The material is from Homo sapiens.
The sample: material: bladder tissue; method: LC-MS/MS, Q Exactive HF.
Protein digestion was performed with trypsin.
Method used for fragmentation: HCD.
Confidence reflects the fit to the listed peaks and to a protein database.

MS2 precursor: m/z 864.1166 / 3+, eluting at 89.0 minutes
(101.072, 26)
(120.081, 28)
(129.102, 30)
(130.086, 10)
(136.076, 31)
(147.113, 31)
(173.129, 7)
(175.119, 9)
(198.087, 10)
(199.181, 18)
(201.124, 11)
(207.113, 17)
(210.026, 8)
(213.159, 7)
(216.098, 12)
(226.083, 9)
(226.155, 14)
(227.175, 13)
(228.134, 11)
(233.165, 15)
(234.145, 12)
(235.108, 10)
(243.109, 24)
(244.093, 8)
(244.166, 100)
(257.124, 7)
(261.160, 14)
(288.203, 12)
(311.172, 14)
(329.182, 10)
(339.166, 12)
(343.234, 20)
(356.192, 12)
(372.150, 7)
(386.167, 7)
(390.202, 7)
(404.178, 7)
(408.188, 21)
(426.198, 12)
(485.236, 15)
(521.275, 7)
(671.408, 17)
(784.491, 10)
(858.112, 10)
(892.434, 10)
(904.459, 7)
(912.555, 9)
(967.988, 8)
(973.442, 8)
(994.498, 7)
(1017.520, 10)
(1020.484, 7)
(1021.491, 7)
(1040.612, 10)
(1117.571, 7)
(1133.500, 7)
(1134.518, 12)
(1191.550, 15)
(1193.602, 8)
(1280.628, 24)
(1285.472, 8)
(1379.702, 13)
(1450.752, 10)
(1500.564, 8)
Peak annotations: y1 +K 147.113, y2 +S 234.145, y8 994.498, y10 +AQ 1193.602, y11 +S 1280.628, y12 +V 1379.702, y13 +A 1450.752, y17++ 967.988, y18++ +V 1017.520, y20++ +SL 1117.571, b2 +QN 243.109, b3 +I 356.192, y1-H2O 129.102, y1-NH3 130.086, b2-NH3 226.083, b3-NH3 339.166, b4-NH3 426.198, a1 101.072, precursor-NH3+++ 858.112, int AVSA 329.182, int QDQ 372.150, int QDQL 485.236, F immonium 120.081
What it could be:
  QNISLVQDQLAVSAQEHSFFLSK via the M+1 peak	90%
Modified residues: none; Calculated monoisotopic mass: 2588.3235 Da; Matched intensity: 38%; Backbone bonds with an ion: 11 of 22; Organism: Homo sapiens; Residues the ladder does not order: Q1-N2, S4-L5, Q7-L10, A14-Q15, E16-L21